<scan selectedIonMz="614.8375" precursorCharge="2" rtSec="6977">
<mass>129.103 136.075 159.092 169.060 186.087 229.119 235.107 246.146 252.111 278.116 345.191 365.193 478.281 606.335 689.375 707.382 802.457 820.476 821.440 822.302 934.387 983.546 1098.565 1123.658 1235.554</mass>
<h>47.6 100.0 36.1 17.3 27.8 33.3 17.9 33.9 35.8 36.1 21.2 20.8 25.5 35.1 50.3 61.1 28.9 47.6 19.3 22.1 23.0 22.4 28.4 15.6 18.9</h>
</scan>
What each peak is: 246.146 (y2), 252.111 (b2), 365.193 (b3), 478.281 (b4), 606.335 (b5), 707.382 (b6), 820.476 (b7), 983.546 (b8), 229.119 (y2-NH3), 689.375 (b6-H2O), 345.191 (b6-H2O^2), 802.457 (b7-H2O), 278.116 (int YN), 136.075 (Imm-Y)
Candidate sequences:
#1 HNLLQTLYNI - near certain, 99%
Error: -0.6 ppm
Protein: Ran GTPase-activating protein 1 (Rangap1, P46061)
Residues: 580-589
Taxon: Mus musculus

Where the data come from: The sample derives from Mus musculus. Digestion enzyme: trypsin. Peptides were fragmented with HCD and the spectra were recorded on Orbitrap Exploris 480.